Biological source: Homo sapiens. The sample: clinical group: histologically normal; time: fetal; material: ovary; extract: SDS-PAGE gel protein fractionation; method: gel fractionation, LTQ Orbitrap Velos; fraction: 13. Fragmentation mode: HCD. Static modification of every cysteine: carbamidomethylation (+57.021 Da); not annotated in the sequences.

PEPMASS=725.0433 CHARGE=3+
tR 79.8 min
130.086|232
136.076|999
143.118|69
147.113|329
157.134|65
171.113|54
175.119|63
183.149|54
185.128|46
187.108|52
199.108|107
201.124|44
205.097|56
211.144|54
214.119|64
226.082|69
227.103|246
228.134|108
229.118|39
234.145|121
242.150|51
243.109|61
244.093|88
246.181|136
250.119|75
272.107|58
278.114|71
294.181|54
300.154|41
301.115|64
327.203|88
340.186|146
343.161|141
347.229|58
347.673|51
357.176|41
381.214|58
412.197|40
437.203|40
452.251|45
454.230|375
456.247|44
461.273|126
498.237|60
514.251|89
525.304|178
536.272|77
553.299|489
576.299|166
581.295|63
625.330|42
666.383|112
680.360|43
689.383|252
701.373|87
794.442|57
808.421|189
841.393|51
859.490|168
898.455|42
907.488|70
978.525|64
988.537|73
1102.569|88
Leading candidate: PELNVIQNYNEGIIDNLSK
Probability: 0.99
Mass error: +0.8 ppm
Bond coverage: 15 of 18
Protein match: Steroid 17-alpha-hydroxylase/17,20 lyase (CYP17A1, P05093)
Residues: 193-211
Species: Homo sapiens
Neutral mass: 2172.108 Da
Marked peaks: 147.113 y1 +K; 234.145 y2 +S; 347.229 y3 +L; 461.273 y4 +N; 576.299 y5 +D; 689.383 y6 +I; 859.490 y8 +GI; 988.537 y9 +E; 1102.569 y10 +N; 227.103 b2 +PE; 340.186 b3 +L; 454.230 b4 +N; 553.299 b5 +V; 666.383 b6 +I; 794.442 b7 +Q; 130.086 y1-NH3; 437.203 b4-NH3; 536.272 b5-NH3; 199.108 a2; 525.304 a5; 143.118 int. GI-CO; 171.113 int. GI; 201.124 int. LS; 214.119 int. NV; 226.082 int. NE-H2O; 228.134 int. LN; 229.118 int. ID; 242.150 int. IQ; 243.109 int. QN; 244.093 int. NE; 250.119 int. NY-CO; 278.114 int. NY; 300.154 int. EGI; 301.115 int. NEG; 327.203 int. LNV; 343.161 int. IDN; 357.176 int. ELN; 456.247 int. ELNV; 136.076 immonium Y